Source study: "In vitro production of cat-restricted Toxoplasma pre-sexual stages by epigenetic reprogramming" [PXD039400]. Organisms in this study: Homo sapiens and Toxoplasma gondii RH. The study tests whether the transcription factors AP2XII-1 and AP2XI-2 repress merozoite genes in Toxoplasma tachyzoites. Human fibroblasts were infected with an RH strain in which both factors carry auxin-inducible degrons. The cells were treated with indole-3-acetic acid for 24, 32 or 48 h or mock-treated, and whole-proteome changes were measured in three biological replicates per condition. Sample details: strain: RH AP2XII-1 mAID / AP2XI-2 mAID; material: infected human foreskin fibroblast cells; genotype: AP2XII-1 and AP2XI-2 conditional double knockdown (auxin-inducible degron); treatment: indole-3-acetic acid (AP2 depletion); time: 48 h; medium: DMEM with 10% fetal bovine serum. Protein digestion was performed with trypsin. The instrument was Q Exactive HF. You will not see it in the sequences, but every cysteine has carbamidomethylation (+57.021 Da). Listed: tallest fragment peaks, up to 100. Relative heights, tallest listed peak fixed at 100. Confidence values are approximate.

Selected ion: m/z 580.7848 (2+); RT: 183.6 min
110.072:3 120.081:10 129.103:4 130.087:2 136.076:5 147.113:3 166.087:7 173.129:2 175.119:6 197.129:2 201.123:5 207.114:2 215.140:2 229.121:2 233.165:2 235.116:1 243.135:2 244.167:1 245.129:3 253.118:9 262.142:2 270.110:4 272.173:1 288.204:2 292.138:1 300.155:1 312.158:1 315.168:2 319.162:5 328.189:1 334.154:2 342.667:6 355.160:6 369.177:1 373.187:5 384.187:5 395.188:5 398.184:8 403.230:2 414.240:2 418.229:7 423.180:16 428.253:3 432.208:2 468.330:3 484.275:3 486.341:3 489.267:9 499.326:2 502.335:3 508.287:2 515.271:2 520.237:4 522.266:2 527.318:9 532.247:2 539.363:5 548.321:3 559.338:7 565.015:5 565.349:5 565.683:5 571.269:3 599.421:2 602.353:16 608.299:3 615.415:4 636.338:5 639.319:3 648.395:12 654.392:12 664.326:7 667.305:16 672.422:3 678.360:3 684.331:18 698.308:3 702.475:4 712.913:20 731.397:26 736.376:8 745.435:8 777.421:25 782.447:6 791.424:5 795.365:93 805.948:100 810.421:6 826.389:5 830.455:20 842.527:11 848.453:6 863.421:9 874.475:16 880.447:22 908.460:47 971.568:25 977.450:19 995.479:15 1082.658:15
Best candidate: MGPHPFQLSF (0.99)
Monoisotopic mass: 1159.5485 Da
Error: +5.7 ppm
Intensity explained: 33%
Measured neutral mass: 1159.555 Da
Specificity: one end was not made by the enzyme
Residues the ladder does not order: G2-H4
What each peak is: imm. H (110.07); imm. F (120.08); y1 (166.09); y2 (253.12); b6 2+ (334.15); PFQ internal (373.19); a4 (395.19); b7 2+ (398.18); b4 (423.18); y9 2+ (515.27); b5 (520.24); b6 (667.31); b7 (795.37); a8 (880.45); b8 (908.46); b9-H2O (977.45); b9 (995.48)